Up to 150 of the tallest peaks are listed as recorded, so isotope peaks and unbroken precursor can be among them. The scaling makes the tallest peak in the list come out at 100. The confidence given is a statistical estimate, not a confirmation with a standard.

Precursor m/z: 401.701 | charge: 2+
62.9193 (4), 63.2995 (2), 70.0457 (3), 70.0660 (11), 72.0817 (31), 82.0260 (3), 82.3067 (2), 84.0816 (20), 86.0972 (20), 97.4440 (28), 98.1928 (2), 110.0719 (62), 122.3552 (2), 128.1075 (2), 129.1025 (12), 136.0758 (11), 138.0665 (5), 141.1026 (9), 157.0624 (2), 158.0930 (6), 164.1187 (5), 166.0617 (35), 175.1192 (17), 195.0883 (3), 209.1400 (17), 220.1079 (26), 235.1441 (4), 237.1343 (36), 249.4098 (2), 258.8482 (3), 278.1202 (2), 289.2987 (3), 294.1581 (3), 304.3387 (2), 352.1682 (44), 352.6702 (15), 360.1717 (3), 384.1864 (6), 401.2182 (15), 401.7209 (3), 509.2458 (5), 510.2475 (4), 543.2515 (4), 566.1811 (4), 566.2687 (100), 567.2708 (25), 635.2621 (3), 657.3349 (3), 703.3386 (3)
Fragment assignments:
| m/z | ion |
|---|---|
| 175.1192 | y1 +R |
| 509.2458 | y4 +NYG |
| 566.2687 | y5 +G |
| 703.3386 | y6 +H |
| 352.1682 | y6^2+ |
| 237.1343 | b2 +VH |
| 294.1581 | b3 +G |
| 158.0930 | y1-17 |
| 209.1400 | a2 |
| 195.0883 | int. HG |
| 72.0817 | Imm-V |
| 110.0719 | Imm-H |
| 136.0758 | Imm-Y |
| 352.6702 | y6^2+ isotope |
| 567.2708 | y5 isotope |
First choice: VHGNYGR [0.98]
Modified residues: none
Molecular formula: C34H51N13O10
Share of listed intensity explained: 59%
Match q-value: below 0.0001
Observed mass: 801.387 Da
Order not shown by the fragments: N4-G6

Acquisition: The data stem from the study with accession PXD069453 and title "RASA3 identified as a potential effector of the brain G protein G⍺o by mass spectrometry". organism=Mus musculus. Sample conditions: material: whole brain lysate immunoprecipitate; treatment: control IgG IP; extract: gel plug in-gel tryptic digest. Proteolysis was carried out with trypsin. MS/MS on Q Exactive Plus, fragmentation by HCD.